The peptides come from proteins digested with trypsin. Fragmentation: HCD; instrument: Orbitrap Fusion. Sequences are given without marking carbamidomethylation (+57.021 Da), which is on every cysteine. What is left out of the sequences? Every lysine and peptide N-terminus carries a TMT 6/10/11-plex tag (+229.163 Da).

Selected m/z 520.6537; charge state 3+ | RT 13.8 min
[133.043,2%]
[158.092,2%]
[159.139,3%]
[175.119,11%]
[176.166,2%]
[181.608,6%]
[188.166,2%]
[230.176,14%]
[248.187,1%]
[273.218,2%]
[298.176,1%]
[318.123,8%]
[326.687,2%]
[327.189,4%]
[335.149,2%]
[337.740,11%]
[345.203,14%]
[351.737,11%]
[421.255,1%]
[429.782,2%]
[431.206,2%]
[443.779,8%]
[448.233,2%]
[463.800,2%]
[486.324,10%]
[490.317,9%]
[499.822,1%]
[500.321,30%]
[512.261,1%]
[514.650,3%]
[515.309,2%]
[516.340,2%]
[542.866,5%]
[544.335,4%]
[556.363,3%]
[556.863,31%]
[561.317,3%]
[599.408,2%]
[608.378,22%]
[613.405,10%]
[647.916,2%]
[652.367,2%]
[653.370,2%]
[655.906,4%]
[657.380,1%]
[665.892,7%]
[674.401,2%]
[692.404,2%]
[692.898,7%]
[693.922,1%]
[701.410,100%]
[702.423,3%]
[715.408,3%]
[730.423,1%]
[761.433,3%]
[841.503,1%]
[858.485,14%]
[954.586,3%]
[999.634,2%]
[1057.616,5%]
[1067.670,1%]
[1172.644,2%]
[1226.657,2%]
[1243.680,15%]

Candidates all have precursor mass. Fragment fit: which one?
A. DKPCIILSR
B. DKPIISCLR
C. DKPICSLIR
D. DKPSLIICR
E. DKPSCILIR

D, i.e. DKPSLIICR. Counting the matched b and y ions gives 6 for A, 8 for B, 6 for C, 15 for D and 8 for E.

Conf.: 0.99
Identified fragments: 133.043 is imm C(cam), 158.092 is y1-NH3, 175.119 is y1, 298.176 is int PSL, 318.123 is y2-NH3, 335.149 is y2, 345.203 is b1, 351.737 is b2++, 431.206 is y3-NH3, 443.779 is b4++, 448.233 is y3, 500.321 is b5++, 514.650 is precursor-H2O+++, 556.863 is b6++, 561.317 is y4, 608.378 is y8++, 613.405 is b7++, 657.380 is y5-NH3, 674.401 is y5, 761.433 is y6, 858.485 is y7, 999.634 is b5